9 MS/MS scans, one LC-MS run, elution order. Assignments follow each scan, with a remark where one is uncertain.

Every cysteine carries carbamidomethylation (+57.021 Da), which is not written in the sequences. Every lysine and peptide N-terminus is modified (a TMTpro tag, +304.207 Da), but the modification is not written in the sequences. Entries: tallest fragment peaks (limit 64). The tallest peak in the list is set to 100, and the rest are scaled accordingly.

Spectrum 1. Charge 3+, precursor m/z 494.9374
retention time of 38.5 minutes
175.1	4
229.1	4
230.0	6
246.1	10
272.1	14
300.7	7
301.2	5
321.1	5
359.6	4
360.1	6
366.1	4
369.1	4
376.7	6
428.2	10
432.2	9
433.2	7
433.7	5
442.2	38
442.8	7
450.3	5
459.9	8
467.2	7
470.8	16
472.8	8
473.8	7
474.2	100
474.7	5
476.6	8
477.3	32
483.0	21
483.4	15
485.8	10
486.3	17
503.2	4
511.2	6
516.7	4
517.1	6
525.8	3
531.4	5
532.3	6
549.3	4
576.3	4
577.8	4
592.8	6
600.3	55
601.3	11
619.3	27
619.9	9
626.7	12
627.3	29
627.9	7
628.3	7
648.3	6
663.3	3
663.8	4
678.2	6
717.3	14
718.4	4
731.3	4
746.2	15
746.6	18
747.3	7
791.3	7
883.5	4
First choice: DIAAAHPGAEAR (prob. 0.80)
Fragment assignments:
y1 175.1
y2 246.1
y6++ 300.7
y7++ 369.1
y4-H2O 428.2
b6++ 442.2
y5-NH3 486.3
y5 503.2
y11++ 532.3
a3 576.3
y6 600.3
y6 13C 601.3
b10++ 619.3
b5 746.6
b6 883.5

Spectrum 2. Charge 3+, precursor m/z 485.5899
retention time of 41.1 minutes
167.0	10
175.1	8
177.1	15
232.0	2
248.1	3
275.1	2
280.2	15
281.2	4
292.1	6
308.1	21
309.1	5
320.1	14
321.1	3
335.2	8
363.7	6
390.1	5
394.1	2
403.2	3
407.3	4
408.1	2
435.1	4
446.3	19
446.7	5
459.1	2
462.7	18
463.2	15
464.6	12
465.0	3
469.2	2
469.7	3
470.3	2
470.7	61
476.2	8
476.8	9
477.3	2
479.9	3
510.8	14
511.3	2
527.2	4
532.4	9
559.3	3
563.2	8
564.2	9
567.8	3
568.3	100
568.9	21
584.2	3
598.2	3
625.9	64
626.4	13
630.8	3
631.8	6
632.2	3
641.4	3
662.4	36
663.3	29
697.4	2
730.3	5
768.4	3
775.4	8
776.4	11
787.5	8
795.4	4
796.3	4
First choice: no peptide assigned

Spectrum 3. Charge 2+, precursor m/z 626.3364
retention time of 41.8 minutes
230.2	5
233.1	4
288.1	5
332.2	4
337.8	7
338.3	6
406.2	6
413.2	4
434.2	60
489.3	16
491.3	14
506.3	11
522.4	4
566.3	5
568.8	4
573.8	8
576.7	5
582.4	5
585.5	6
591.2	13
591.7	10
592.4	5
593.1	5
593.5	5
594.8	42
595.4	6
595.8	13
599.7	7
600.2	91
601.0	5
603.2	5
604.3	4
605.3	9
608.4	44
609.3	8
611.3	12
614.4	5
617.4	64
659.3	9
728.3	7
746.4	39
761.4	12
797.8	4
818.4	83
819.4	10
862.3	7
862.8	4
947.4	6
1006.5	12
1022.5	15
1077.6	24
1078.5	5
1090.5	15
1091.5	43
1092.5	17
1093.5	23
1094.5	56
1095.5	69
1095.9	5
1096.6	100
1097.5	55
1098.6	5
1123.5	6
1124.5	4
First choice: EGPASPYAR (prob. 0.95)
Fragment assignments:
a1 406.2
b1 434.2
y4-NH3 489.3
b2 491.3
y4 506.3
p-H2O++ 617.4
b4 659.3
b5-H2O 728.3
b5 746.4
y7 761.4
y8 818.4
y8 13C 819.4
b7 1006.5
b8 1077.6
b8 13C 1078.5

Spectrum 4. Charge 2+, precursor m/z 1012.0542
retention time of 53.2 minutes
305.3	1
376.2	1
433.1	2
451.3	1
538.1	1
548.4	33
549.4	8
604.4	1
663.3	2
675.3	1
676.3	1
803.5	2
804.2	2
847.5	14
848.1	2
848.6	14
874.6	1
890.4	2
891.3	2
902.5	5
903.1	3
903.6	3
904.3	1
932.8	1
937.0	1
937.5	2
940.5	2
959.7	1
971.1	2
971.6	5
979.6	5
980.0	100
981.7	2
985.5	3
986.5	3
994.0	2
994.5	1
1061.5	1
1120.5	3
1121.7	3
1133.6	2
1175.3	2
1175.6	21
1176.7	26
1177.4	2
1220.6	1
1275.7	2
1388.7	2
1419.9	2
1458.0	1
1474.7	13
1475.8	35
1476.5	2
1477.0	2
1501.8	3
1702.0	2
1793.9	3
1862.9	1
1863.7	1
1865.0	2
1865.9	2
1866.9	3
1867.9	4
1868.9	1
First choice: not identified

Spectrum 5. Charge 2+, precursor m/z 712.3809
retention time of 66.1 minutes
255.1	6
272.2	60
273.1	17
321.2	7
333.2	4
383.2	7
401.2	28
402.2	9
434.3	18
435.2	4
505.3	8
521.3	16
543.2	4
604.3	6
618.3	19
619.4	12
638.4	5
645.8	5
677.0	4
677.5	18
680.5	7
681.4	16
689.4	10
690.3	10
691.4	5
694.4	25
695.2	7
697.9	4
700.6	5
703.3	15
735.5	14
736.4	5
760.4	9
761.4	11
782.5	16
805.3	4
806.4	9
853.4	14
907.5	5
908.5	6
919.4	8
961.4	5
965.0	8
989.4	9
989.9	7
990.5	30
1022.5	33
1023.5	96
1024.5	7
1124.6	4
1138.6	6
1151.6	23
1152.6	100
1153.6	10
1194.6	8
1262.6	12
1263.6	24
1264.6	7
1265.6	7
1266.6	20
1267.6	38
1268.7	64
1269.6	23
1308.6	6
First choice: no reliable match

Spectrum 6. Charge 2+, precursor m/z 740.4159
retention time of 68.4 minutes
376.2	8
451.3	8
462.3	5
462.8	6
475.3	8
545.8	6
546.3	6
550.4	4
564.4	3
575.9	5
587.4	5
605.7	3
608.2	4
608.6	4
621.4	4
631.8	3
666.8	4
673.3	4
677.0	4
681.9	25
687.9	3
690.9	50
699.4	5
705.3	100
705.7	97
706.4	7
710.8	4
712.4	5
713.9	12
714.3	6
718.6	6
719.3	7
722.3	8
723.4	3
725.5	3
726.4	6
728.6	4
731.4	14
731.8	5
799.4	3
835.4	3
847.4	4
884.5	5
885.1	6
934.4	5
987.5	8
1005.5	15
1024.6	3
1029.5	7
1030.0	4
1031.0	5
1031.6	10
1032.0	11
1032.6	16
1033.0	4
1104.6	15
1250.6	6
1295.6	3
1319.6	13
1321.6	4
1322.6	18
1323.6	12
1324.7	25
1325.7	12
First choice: AVASGLTGAWSR (prob. 0.85)
Fragment assignments:
b1 376.2
b2 475.3
b3 546.3
p-H2O++ 731.4
y8 847.4
y9 934.4
y10-H2O 987.5
y10 1005.5
b9 1032.6
y11 1104.6

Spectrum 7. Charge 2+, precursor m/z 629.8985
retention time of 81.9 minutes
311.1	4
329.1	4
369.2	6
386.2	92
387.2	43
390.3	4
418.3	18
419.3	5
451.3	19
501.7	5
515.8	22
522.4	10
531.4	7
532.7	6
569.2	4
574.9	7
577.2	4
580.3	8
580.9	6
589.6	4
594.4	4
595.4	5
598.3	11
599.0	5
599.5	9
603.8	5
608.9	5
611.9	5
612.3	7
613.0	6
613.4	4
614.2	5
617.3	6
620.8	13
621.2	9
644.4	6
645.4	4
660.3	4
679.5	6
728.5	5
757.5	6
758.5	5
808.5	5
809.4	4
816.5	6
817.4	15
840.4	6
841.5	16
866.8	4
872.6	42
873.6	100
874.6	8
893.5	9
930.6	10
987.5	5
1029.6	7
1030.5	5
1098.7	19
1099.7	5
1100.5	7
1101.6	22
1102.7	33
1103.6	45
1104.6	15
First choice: none found

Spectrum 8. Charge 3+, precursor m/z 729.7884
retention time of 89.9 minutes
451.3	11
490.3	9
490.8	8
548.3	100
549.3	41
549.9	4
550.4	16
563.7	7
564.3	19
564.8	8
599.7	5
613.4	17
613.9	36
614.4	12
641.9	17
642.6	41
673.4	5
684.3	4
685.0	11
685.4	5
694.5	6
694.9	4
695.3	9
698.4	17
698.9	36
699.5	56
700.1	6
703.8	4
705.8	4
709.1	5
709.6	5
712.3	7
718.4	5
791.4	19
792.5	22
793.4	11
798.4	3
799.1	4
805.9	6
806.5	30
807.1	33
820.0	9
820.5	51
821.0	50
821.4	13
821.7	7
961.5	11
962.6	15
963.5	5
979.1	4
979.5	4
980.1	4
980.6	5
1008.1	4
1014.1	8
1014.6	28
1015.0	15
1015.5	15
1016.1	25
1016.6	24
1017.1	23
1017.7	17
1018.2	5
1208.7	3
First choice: no reliable match

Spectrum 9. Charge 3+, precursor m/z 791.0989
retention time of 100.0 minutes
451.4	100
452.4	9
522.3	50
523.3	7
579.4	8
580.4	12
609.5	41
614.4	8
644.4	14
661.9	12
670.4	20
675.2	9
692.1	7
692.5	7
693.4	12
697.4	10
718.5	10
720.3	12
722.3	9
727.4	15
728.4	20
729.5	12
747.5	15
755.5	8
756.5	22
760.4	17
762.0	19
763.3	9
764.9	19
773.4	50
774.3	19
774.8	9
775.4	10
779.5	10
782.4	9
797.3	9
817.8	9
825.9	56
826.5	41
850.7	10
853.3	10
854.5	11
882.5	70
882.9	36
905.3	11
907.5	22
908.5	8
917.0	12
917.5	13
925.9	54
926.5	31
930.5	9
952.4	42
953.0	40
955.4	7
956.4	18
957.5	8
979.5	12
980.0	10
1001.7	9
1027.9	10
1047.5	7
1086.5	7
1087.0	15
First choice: unknown

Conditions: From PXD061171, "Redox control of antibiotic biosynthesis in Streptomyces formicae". Species: Streptomyces formicae. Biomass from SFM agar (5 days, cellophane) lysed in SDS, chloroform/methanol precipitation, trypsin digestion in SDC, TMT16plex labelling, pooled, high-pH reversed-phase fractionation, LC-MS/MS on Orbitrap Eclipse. Experimental condition: material: whole-cell biomass; medium: SFM agar; time: 5 days growth. Digested with trypsin. These are CID spectra acquired on Orbitrap Eclipse. Fragment tolerance: 0.5 m/z.